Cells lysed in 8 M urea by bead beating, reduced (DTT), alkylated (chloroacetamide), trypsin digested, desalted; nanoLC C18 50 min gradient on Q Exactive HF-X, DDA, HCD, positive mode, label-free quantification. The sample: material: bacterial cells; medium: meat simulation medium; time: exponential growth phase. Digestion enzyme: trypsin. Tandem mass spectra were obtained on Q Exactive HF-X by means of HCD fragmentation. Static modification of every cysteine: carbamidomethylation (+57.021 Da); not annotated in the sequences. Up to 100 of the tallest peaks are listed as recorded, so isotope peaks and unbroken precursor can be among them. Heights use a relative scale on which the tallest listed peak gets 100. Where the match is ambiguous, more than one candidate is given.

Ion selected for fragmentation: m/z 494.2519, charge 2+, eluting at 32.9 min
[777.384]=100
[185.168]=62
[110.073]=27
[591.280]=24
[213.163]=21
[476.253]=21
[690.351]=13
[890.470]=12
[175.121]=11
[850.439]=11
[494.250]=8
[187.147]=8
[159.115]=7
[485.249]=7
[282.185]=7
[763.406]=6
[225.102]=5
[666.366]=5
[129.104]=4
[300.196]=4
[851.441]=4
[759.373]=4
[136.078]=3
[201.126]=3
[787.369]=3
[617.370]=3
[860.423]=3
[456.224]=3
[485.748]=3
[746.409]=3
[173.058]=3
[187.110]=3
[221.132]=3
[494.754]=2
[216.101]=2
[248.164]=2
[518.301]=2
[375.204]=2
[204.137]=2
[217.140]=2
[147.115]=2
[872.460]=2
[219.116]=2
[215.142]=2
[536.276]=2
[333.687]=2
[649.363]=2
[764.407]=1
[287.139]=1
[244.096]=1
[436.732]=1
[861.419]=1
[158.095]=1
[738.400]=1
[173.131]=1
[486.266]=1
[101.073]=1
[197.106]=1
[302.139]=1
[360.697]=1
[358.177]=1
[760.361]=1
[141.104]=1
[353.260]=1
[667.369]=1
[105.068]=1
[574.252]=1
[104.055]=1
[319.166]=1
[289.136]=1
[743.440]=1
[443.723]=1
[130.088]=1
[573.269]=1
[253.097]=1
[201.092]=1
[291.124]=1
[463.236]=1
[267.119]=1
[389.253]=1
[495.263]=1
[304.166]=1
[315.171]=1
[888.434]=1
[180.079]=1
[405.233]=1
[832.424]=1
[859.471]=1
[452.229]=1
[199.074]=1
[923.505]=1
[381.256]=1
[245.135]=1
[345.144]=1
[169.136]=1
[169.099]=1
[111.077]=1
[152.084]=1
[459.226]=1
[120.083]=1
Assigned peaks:
| m/z | ion |
|---|---|
| 175.121 | y1 +R |
| 405.233 | y3 +VM |
| 536.276 | y4 +M |
| 649.363 | y5 +L |
| 763.406 | y6 +N |
| 850.439 | y7 +S |
| 225.102 | b2 +HS |
| 452.229 | b4 +NL |
| 158.095 | y1-NH3 |
| 289.136 | y2-NH3 |
| 832.424 | y7-H2O |
| 197.106 | a2 |
| 485.249 | parent-H2O++ |
| 104.055 | immonium M |
| 110.073 | immonium H |
| 111.077 | immonium H iso1 |
| 485.748 | parent-H2O++ iso1 |
| 764.407 | y6 iso1 |
| 851.441 | y7 iso1 |
Peptide matches:
#1 HSNLMVMR | 99%
Modified residues: none | Molecular formula: C40H70N14O11S2 | Calculated mass: 986.4790 Da | Precursor mass error: +10.4 ppm | Share of listed intensity explained: 18% | Taxon: Brochothrix thermosphacta | Precursor neutral mass: 986.489 Da | Order taken from the database: V6-M7
Probable second peptide in the scan: TLSQETGVPIHDGK (3+, m/z 494.60): y1 147.115, y2 204.137, b2 215.142, y3 319.166, y4 456.224, y6 666.366, y9 923.505